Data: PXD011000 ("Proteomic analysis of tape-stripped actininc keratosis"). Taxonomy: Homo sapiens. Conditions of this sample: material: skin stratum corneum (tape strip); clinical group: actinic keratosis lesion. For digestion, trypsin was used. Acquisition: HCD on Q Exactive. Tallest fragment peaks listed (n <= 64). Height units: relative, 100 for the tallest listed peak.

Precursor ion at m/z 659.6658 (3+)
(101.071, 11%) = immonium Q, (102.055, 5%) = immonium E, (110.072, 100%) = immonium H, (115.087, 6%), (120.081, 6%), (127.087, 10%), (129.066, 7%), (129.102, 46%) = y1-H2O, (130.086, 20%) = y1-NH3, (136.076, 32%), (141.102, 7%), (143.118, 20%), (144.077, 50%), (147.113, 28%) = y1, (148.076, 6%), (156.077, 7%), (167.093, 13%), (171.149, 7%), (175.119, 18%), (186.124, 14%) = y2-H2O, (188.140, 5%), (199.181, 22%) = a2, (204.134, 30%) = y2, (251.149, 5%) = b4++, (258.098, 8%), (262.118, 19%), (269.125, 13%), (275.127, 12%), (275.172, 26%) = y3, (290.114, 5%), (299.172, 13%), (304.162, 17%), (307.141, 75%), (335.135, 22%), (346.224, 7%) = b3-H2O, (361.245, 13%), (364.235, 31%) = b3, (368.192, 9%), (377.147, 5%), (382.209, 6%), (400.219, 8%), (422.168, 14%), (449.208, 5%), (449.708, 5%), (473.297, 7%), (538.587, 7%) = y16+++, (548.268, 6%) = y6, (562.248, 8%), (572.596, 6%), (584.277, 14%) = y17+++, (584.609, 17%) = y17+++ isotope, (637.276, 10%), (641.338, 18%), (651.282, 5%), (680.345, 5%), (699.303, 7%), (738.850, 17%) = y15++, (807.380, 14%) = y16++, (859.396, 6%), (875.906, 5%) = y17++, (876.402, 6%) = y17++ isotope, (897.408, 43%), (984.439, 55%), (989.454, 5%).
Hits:
1. LIHHGVH(cam)HGANQAGSEAGK: 20%
2. LIHHGVHH(cam)GANQAGSEAGK: 20%
The fragments leave the site open.
Neutral mass: 1975.976 Da